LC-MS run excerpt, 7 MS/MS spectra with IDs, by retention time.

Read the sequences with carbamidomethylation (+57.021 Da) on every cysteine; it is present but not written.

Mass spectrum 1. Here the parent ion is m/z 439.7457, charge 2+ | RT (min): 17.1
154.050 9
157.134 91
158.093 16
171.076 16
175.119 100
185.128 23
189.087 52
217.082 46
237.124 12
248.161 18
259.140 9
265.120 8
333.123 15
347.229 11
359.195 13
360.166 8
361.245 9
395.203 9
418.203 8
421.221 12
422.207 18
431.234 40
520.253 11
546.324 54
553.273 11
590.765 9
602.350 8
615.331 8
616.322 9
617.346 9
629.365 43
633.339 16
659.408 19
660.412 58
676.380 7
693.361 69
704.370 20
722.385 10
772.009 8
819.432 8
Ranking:
1. RAYELAR - 90%
Molecular formula: C38H63N13O11; Precursor error: -0.2 ppm; Measured neutral mass: 877.477 Da; Stretches of unproven order: A2-E4
Assigned peaks:
154.050 9 n/a
157.134 91 n/a
158.093 16 y_1-NH3+
171.076 16 n/a
175.119 100 y_1+
185.128 23 n/a
189.087 52 n/a
217.082 46 n/a
237.124 12 n/a
248.161 18 n/a
259.140 9 n/a
265.120 8 n/a
333.123 15 n/a
347.229 11 n/a
359.195 13 n/a
360.166 8 n/a
361.245 9 n/a
395.203 9 n/a
418.203 8 n/a
421.221 12 n/a
422.207 18 n/a
431.234 40 parent-NH3++
520.253 11 b_4+
546.324 54 n/a
553.273 11 n/a
590.765 9 n/a
602.350 8 n/a
615.331 8 b_5-H2O+
616.322 9 n/a
617.346 9 n/a
629.365 43 n/a
633.339 16 b_5+
659.408 19 n/a
660.412 58 n/a
676.380 7 a_6+
693.361 69 n/a
704.370 20 b_6+
722.385 10 y_6+
772.009 8 n/a
819.432 8 n/a

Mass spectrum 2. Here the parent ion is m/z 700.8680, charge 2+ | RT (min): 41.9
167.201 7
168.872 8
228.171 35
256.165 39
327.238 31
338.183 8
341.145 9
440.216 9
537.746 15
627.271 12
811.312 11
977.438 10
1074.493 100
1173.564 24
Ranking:
1. VKVPADADEETVK - 90%
Molecular formula: C60H101N15O23; Precursor error: +1.4 ppm; Measured neutral mass: 1399.721 Da; Stretches of unproven order: V1-K2, A5-K13
Assigned peaks:
167.201 7 n/a
168.872 8 n/a
228.171 35 b_2+
256.165 39 n/a
327.238 31 b_3+
338.183 8 n/a
341.145 9 n/a
440.216 9 n/a
537.746 15 y_10++
627.271 12 n/a
811.312 11 n/a
977.438 10 y_9+
1074.493 100 y_10+
1173.564 24 y_11+

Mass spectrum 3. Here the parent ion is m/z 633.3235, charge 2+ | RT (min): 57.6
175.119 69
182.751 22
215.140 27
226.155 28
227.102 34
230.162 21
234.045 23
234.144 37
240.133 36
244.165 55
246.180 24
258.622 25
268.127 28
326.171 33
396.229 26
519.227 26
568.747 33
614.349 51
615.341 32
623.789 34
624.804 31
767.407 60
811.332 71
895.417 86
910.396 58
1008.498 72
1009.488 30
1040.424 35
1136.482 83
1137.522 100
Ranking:
1. KEIAEEIYDR - 90%
Molecular formula: C55H88N14O20; Precursor error: +2.0 ppm; Measured neutral mass: 1264.632 Da; Stretches of unproven order: A4-D9
Assigned peaks:
175.119 69 y_1+
182.751 22 n/a
215.140 27 n/a
226.155 28 n/a
227.102 34 n/a
230.162 21 n/a
234.045 23 n/a
234.144 37 n/a
240.133 36 b_2-H2O+
244.165 55 n/a
246.180 24 n/a
258.622 25 n/a
268.127 28 n/a
326.171 33 n/a
396.229 26 n/a
519.227 26 n/a
568.747 33 n/a
614.349 51 n/a
615.341 32 n/a
623.789 34 n/a
624.804 31 parent-NH3++
767.407 60 n/a
811.332 71 n/a
895.417 86 y_7+
910.396 58 n/a
1008.498 72 y_8+
1009.488 30 n/a
1040.424 35 n/a
1136.482 83 n/a
1137.522 100 y_9+

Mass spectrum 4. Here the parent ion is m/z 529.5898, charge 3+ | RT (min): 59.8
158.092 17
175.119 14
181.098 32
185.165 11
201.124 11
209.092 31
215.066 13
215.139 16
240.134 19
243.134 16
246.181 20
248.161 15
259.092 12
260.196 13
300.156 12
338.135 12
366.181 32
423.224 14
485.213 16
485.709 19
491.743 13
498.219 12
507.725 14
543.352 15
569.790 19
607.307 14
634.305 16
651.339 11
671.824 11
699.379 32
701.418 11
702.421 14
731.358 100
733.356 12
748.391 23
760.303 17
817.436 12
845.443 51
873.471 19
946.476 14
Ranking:
1. EPEEEKPPFEEVK - 90%
Molecular formula: C71H107N15O26; Precursor error: -2.3 ppm; Measured neutral mass: 1585.748 Da; Stretches of unproven order: E1-K6, F9-E11, V12-K13
Assigned peaks:
158.092 17 n/a
175.119 14 n/a
181.098 32 n/a
185.165 11 n/a
201.124 11 n/a
209.092 31 b_2-H2O+
215.066 13 n/a
215.139 16 n/a
240.134 19 n/a
243.134 16 n/a
246.181 20 y_2+
248.161 15 n/a
259.092 12 int EE
260.196 13 n/a
300.156 12 n/a
338.135 12 b_3-H2O+
366.181 32 y_6-NH3++
423.224 14 y_7++
485.213 16 n/a
485.709 19 n/a
491.743 13 n/a
498.219 12 n/a
507.725 14 n/a
543.352 15 n/a
569.790 19 n/a
607.307 14 y_10-H2O++
634.305 16 y_5-NH3+
651.339 11 y_5+
671.824 11 y_11-H2O++
699.379 32 n/a
701.418 11 n/a
702.421 14 n/a
731.358 100 y_6-NH3+
733.356 12 n/a
748.391 23 y_6+
760.303 17 n/a
817.436 12 n/a
845.443 51 y_7+
873.471 19 n/a
946.476 14 n/a

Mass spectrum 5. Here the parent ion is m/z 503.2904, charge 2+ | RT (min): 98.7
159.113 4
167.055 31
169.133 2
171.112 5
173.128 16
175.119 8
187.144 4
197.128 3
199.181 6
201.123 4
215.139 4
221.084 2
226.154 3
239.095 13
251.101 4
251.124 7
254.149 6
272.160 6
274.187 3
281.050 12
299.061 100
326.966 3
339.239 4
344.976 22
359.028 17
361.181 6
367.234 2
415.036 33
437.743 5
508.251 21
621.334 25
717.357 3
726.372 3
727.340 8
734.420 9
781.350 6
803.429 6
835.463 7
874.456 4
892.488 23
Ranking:
1. IGTLLFGER - 99%
Molecular formula: C46H76N12O13; Precursor error: +0.8 ppm; Measured neutral mass: 1004.566 Da; Stretches of unproven order: G7-E8
Assigned peaks:
159.113 4 n/a
167.055 31 n/a
169.133 2 n/a
171.112 5 b_2+
173.128 16 n/a
175.119 8 y_1+
187.144 4 n/a
197.128 3 n/a
199.181 6 n/a
201.123 4 n/a
215.139 4 n/a
221.084 2 n/a
226.154 3 n/a
239.095 13 n/a
251.101 4 n/a
251.124 7 n/a
254.149 6 b_3-H2O+
272.160 6 b_3+
274.187 3 n/a
281.050 12 n/a
299.061 100 n/a
326.966 3 n/a
339.239 4 n/a
344.976 22 n/a
359.028 17 n/a
361.181 6 y_3+
367.234 2 b_4-H2O+
415.036 33 n/a
437.743 5 y_8-H2O++
508.251 21 y_4+
621.334 25 y_5+
717.357 3 n/a
726.372 3 n/a
727.340 8 n/a
734.420 9 y_6+
781.350 6 n/a
803.429 6 n/a
835.463 7 y_7+
874.456 4 n/a
892.488 23 y_8+

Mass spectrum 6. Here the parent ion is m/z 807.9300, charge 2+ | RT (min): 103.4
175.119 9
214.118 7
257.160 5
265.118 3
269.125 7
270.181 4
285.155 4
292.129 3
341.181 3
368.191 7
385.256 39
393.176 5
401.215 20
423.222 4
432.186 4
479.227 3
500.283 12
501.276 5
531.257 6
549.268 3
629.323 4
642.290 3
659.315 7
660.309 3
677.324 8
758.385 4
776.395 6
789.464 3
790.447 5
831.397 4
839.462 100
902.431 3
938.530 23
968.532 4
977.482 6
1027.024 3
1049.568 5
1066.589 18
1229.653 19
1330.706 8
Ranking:
1. VGGATYQVPIEVPER - 99%
Molecular formula: C72H115N19O23; Precursor error: +2.6 ppm; Measured neutral mass: 1613.845 Da; Stretches of unproven order: V1-G3, P9-I10, P13-E14
Assigned peaks:
175.119 9 y_1+
214.118 7 b_3+
257.160 5 a_4+
265.118 3 int TY
269.125 7 n/a
270.181 4 n/a
285.155 4 b_4+
292.129 3 int YQ
341.181 3 n/a
368.191 7 b_5-H2O+
385.256 39 n/a
393.176 5 int TYQ
401.215 20 y_3+
423.222 4 n/a
432.186 4 n/a
479.227 3 n/a
500.283 12 y_4+
501.276 5 n/a
531.257 6 b_6-H2O+
549.268 3 b_6+
629.323 4 y_5+
642.290 3 n/a
659.315 7 b_7-H2O+
660.309 3 n/a
677.324 8 b_7+
758.385 4 n/a
776.395 6 b_8+
789.464 3 n/a
790.447 5 n/a
831.397 4 n/a
839.462 100 y_7+
902.431 3 n/a
938.530 23 y_8+
968.532 4 n/a
977.482 6 n/a
1027.024 3 n/a
1049.568 5 y_9-NH3+
1066.589 18 y_9+
1229.653 19 y_10+
1330.706 8 y_11+

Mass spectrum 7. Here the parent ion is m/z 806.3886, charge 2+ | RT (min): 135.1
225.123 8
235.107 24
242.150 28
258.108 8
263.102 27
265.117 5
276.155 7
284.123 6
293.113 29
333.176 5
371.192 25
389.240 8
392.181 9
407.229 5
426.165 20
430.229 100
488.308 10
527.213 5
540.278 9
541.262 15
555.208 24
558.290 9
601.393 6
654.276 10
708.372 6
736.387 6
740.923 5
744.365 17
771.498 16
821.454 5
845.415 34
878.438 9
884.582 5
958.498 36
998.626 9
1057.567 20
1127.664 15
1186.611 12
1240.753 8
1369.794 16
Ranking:
1. DFYEVLTWQPGEK - 99%
Molecular formula: C76H106N16O23; Precursor error: +0.6 ppm; Measured neutral mass: 1610.763 Da; Stretches of unproven order: D1-F2, E12-K13
Assigned peaks:
225.123 8 n/a
235.107 24 a_2+
242.150 28 n/a
258.108 8 n/a
263.102 27 b_2+
265.117 5 int YE-CO
276.155 7 y_2+
284.123 6 int PGE
293.113 29 int YE
333.176 5 y_3+
371.192 25 n/a
389.240 8 n/a
392.181 9 int YEV
407.229 5 n/a
426.165 20 b_3+
430.229 100 y_4+
488.308 10 n/a
527.213 5 a_4+
540.278 9 y_5-H2O+
541.262 15 y_5-NH3+
555.208 24 b_4+
558.290 9 y_5+
601.393 6 n/a
654.276 10 b_5+
708.372 6 n/a
736.387 6 n/a
740.923 5 n/a
744.365 17 y_6+
771.498 16 n/a
821.454 5 n/a
845.415 34 y_7+
878.438 9 n/a
884.582 5 n/a
958.498 36 y_8+
998.626 9 n/a
1057.567 20 y_9+
1127.664 15 n/a
1186.611 12 y_10+
1240.753 8 n/a
1369.794 16 n/a
Likely interfering peptide: IQEIENLGLIVLEK, 2+, precursor 805.97. Ions: b_2+ (242.150), b_3+ (371.192), y_3+ (389.240), y_4+ (488.308), y_5+ (601.393), y_7+ (771.498), y_8+ (884.582), y_9+ (998.626), y_10+ (1127.664), y_11+ (1240.753), y_12+ (1369.794)

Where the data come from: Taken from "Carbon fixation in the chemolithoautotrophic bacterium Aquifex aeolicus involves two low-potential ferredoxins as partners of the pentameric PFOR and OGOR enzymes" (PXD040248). The sample comes from Aquifex aeolicus. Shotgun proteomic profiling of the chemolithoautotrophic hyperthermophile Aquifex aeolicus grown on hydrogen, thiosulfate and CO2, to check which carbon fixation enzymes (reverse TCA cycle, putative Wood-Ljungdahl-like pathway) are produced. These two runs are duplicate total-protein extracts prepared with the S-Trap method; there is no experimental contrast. Sample conditions: strain: VF5; material: cells; medium: SME mineral medium with thiosulfate under H2/CO2; time: late exponential phase; extract: total protein extract (5% SDS), S-Trap digestion. Digestion: trypsin. The instrument in this experiment was Q Exactive; ions were fragmented by HCD.